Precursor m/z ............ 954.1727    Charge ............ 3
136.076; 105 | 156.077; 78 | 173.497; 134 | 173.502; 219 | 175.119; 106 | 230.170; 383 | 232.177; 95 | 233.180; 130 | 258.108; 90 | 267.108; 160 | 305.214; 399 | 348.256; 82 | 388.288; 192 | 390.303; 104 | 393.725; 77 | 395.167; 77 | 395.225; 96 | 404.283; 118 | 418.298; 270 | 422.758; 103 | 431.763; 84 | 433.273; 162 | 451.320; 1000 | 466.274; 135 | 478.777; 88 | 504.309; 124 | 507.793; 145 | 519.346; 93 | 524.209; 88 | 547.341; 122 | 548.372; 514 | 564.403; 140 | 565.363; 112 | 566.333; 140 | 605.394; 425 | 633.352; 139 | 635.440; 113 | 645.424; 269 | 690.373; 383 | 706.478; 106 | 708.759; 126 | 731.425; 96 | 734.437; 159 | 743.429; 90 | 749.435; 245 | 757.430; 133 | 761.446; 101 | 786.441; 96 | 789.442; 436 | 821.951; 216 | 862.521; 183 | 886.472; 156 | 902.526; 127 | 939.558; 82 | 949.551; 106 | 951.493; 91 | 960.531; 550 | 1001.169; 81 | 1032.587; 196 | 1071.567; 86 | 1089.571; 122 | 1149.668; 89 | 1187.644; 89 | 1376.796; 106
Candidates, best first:
1. (+304.21)-LETTISTVVGAHEEEPEEGPK(+304.21) - very high
Modified residues: a TMTpro tag on the N-terminus and a TMTpro tag on K21
Calculated mass: 2859.4999 Da
Bond coverage: 15 of 20
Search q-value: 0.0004
Source protein: Substance-P receptor (Tacr1, P14600)
Residues: 354-374
Protein's organism: Rattus norvegicus
Measured neutral mass: 2859.496 Da
Fragment annotation:
mz,ion
451.320,y1 +K(+304.21)
548.372,y2 +P
605.394,y3 +G
734.437,y4 +E
960.531,y6 +PE
1089.571,y7 +E
418.298,b1 +(+304.21)-L
547.341,b2 +E
749.435,b4 +TT
862.521,b5 +I
949.551,b6 +S
1149.668,b8 +TV
1376.796,b11 +VGA
757.430,b12^2 +H
821.951,b13^2 +E
886.472,b14^2 +E
1071.567,y7-H2O
731.425,b4-H2O
1032.587,b7-H2O
390.303,a1
519.346,a2
267.108,internal HE
395.167,internal GAHE
305.214,whole tag

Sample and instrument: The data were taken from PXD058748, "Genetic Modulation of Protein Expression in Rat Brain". The sample was taken from Rattus norvegicus. Conditions of this sample: material: whole brain. Protein cleavage by trypsin. Acquisition: HCD on Orbitrap Fusion.